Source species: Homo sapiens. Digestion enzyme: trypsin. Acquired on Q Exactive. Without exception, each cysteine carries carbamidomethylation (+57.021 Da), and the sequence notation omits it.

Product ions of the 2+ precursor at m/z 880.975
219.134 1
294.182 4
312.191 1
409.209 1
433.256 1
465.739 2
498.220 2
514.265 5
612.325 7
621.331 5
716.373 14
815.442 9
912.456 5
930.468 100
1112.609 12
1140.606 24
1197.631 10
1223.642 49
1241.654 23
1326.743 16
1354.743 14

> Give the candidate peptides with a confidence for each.
YRIPADVDPLTITSSL, probability 0.99

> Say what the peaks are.
ion	m/z
y2	219.134
internal-PLT-H2O	294.182
internal-PLT	312.191
b3	433.256
b8++	465.739
internal-PADVD	498.220
b9++	514.265
b11-H2O++	612.325
b6	716.373
b7	815.442
b8-H2O	912.456
b8	930.468
a10	1112.609
b10	1140.606
b11-H2O	1223.642
b11	1241.654
a12	1326.743
b12	1354.743